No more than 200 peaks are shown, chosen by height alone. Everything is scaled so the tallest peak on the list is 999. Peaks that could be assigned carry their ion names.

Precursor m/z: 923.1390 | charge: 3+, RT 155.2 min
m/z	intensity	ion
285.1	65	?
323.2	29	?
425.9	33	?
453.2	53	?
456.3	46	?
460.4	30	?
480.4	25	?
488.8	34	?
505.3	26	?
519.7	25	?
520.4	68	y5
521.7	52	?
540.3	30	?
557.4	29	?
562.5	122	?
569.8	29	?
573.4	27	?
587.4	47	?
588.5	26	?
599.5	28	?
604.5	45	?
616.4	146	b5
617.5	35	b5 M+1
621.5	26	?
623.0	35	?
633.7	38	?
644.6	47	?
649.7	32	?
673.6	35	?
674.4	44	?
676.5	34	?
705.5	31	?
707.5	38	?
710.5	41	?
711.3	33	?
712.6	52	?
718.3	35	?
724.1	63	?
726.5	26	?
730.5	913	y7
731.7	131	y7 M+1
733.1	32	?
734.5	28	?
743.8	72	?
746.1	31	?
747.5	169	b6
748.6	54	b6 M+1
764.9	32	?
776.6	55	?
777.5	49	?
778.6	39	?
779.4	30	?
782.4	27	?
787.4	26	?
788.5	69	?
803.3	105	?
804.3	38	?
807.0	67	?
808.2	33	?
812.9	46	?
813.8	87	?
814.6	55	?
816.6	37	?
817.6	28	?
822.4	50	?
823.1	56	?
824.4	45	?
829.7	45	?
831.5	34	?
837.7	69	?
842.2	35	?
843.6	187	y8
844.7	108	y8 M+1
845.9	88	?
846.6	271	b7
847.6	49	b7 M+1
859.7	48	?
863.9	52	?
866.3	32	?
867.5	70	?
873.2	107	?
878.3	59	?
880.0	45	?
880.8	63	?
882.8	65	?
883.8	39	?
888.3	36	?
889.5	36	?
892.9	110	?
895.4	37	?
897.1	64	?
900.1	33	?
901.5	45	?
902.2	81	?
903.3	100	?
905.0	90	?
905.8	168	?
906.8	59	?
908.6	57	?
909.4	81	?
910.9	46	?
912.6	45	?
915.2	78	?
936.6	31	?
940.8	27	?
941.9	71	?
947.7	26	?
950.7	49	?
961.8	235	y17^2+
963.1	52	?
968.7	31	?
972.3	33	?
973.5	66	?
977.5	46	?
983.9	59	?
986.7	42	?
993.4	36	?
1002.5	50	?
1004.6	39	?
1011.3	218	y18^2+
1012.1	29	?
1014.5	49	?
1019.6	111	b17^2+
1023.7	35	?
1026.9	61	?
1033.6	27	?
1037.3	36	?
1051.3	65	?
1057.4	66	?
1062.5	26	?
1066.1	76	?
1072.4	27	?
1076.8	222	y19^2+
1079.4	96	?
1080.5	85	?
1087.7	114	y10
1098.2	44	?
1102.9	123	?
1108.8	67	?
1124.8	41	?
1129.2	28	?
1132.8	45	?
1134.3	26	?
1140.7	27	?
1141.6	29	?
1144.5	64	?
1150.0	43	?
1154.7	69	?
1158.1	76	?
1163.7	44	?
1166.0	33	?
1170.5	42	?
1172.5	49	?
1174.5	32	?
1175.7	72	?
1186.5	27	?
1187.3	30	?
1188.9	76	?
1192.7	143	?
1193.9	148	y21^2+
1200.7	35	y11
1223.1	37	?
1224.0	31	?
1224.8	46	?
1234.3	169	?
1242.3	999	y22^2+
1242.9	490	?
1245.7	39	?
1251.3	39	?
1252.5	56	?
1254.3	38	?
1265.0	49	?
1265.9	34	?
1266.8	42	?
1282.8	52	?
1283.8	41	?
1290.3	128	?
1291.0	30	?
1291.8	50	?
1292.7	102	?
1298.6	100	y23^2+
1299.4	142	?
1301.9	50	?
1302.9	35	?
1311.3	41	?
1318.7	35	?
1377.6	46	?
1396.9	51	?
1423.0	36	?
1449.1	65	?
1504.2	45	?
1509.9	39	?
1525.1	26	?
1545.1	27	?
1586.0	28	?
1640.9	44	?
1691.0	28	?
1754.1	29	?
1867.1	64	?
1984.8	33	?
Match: [Carbamyl]-QLPAYMVPQTFTFLDELPLTTNGK (0.45); else [Carbamyl]-QLPAYMVPQTFTFLDEIPLTTNGK (0.45)
Leucine and isoleucine cannot be told apart here.
Observed mass: 2766.395 Da

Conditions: The biological material was derived from Bacillus subtilis subsp. subtilis str. 168. Recorded for this sample: strain: 168 trp+; material: cells; extract: Lys-C digest; method: LTQ Orbitrap Elite, CID. The fragmentation method was CID. Fragments were measured at unit resolution, so match them within 0.5 m/z.